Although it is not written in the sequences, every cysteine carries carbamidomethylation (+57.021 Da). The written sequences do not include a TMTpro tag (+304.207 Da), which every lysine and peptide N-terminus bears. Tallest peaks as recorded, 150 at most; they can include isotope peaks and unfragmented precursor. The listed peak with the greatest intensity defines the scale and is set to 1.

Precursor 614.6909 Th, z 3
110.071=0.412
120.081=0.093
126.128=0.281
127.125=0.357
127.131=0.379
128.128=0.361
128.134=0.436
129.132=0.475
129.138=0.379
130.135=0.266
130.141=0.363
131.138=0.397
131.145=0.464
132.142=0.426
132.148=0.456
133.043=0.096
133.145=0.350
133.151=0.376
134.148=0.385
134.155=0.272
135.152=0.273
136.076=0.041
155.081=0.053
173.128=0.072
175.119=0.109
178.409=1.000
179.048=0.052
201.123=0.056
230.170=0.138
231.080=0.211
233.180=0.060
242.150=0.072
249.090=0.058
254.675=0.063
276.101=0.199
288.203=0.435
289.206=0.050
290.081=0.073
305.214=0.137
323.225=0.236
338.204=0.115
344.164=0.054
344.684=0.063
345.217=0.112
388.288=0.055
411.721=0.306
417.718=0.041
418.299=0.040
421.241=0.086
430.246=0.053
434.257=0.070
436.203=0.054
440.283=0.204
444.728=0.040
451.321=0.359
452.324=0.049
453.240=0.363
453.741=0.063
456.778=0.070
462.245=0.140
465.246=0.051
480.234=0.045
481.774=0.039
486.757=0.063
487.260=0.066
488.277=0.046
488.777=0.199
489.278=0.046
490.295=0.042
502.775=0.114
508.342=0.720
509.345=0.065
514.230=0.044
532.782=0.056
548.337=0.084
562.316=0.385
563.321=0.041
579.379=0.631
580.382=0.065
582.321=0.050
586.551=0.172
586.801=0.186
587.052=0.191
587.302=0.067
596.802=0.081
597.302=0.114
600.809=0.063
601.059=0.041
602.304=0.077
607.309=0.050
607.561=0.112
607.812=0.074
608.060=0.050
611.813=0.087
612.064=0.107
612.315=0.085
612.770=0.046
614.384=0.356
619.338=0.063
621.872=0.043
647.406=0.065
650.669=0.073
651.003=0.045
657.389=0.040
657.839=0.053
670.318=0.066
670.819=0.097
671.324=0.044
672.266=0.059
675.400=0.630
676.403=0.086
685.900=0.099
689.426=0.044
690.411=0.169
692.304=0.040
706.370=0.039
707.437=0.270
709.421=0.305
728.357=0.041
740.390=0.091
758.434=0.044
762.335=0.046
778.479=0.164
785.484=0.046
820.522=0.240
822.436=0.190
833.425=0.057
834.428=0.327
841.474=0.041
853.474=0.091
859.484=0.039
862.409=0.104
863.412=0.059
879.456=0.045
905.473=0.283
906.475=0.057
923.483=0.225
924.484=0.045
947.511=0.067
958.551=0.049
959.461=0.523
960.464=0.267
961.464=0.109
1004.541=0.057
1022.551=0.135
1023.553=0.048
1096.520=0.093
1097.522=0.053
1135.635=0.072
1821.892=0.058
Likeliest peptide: EQLM(ox)TVLQAGK
Probability: 99%
Calculated monoisotopic mass: 1841.0578 Da | Error: -3.7 ppm | Intensity explained: 51% | Bond coverage: 10 of 10 | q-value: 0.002 | Source protein: Myb-binding protein 1A (MYBBP1A, Q9BQG0) | Location: 758-768
Ion assignments:
ion	m/z
y1	451.321
y2	508.342
y2^2+	254.675
y3	579.379
y4	707.437
y5	820.522
b1	434.257
b2	562.316
b3	675.400
b4	822.436
b5	923.483
b6	1022.551
b7	1135.635
y4-18	689.426
y4-17	690.411
b3-18	657.389
b4-64	758.434
b5-64	859.484
b5-18	905.473
b6-64	958.551
b6-18	1004.541
a3	647.406
cleaved tag	305.214
reporter ion	126.128
reporter ion	127.125
reporter ion	127.131
reporter ion	128.128
reporter ion	128.134
reporter ion	129.132
reporter ion	129.138
reporter ion	130.135
reporter ion	130.141
reporter ion	131.138
reporter ion	131.145
reporter ion	132.142
reporter ion	132.148
reporter ion	133.145
reporter ion	133.151
reporter ion	134.148
reporter ion	134.155
reporter ion	135.152
y1 iso1	452.324
y2 iso1	509.345
b2 iso1	563.321
y3 iso1	580.382
b3 iso1	676.403
b5-18 iso1	906.475
b5 iso1	924.484
b6 iso1	1023.553

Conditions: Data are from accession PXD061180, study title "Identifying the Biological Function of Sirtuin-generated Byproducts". Sample from Homo sapiens. Sample conditions: strain: HCT116; material: cell lysate; extract: soluble fraction after 48-58 °C heat gradient; multiplexed treatments: water control, O-acetyl-ADP-ribose, ADP-ribose, nicotinamide, NAD, AMP (1 mM each). Digested with trypsin. Instrument: Orbitrap Fusion Lumos, HCD.